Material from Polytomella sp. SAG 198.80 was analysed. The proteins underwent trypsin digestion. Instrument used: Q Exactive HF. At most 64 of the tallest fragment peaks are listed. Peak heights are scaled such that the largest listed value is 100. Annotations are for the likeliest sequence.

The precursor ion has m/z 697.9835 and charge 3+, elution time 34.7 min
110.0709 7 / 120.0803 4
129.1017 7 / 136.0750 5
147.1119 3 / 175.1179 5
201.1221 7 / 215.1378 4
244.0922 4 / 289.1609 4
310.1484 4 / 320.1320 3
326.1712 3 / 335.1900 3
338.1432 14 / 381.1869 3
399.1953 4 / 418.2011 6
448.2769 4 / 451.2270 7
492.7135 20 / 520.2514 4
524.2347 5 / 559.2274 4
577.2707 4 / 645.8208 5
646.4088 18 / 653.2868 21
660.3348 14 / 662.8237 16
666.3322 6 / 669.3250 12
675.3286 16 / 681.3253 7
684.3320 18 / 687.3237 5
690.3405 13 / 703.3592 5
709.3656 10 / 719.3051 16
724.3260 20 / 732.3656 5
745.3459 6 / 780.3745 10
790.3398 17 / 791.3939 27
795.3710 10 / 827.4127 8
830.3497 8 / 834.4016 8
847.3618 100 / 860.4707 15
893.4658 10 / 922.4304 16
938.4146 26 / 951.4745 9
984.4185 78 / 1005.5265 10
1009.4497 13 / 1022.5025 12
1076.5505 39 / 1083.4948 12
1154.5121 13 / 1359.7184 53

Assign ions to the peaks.
mz,ion
175.1179,y1+ +R
289.1609,y2+ +N
418.2011,y3+ +E
719.3051,y5+ +WD
790.3398,y6+ +A
847.3618,y7+ +G
984.4185,y8+ +H
492.7135,y8++
1083.4948,y9+ +V
1154.5121,y10+ +A
338.1432,b3+ +[+42.0106]-ASH
451.2270,b4+ +L
653.2868,b6+ +SD
724.3260,b7+ +A
938.4146,b9+ +VD
1009.4497,b10+ +A
687.3237,b14++
320.1320,b3-H2O+
520.2514,b5-H2O+
310.1484,a3+
201.1221,internal-LS
244.0922,internal-EN
110.0709,imm. H

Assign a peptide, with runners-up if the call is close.
[+42.0106]-ASHLSDAVDAVHGAWDENR (99%)

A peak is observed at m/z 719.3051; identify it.
That's y5+ at m/z 719.3051, in other words the last 5 residues (WDENR), charge 1+.

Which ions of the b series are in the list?
b3, b4, b6, b7, b9, b10 and b14.